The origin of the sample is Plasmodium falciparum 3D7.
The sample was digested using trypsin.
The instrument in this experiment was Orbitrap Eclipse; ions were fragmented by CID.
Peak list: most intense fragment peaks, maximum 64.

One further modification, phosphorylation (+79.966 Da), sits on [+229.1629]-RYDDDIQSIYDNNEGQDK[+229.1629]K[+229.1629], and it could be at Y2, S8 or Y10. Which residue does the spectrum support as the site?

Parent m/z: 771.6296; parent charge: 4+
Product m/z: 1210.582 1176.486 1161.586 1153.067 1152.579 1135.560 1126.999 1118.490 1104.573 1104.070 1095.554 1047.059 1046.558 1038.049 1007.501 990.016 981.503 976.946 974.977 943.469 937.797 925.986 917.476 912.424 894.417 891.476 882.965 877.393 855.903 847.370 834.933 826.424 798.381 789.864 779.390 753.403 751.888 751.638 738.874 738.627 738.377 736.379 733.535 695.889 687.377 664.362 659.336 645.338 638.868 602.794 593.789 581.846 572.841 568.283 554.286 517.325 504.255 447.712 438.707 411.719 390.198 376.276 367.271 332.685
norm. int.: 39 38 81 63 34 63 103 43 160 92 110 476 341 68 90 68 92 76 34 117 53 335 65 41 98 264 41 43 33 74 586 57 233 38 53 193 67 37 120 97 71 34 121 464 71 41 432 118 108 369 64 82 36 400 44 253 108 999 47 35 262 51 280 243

For y10 2+ at 834.933 and y11 2+ at 891.476, S8 gives a match and placement on Y10 gives none. ion(s): b4 2+ at 390.198, b5 2+ at 447.712 and b7 2+ at 568.283 | fits: S8 | does not fit: Y2. Site = S8; peptide = [+229.1629]-RYDDDIQS[+79.9663]IYDNNEGQDK[+229.1629]K[+229.1629].

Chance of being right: 0.99
Matched peaks:
ion	m/z
b5 2+	447.71
y10 2+	834.93
y14-H3PO4 2+ isotope	1047.06
y8 2+	695.89
b9-H3PO4 2+	659.34
b7 2+	568.28
b8-H3PO4 2+	602.79
y14-H3PO4 2+	1046.56
y12-H3PO4 2+	925.99
y2 2+	367.27
y11 2+	891.48
b4 2+	390.20
y5 2+	517.33
b3 2+	332.69
b11-H3PO4 2+	798.38
y9 2+	753.40
y15-H3PO4 2+ isotope	1104.57
y2	733.54
y14 2+	1095.55
b6 2+	504.26
y7 2+	638.87
b17-H3PO4 2+	1127.00
b5	894.42
y15-H3PO4 2+	1104.07
b6	1007.50
y6 2+	581.85
y16-H3PO4 2+	1161.59
b14-H3PO4 2+	976.95
b11 2+	847.37
y8-NH3 2+	687.38
y13-H3PO4 2+	990.02
y15 2+	1153.07
b7	1135.56
y10-NH3 2+	826.42
b4	779.39
y1	376.28
b5-H2O 2+	438.71
b5-NH3	877.39
y11-NH3 2+	882.97
b3	664.36
b13-H3PO4 2+	912.42
y16 2+	1210.58
b10 2+	789.86
y6-H2O 2+	572.84
y12 2+	974.98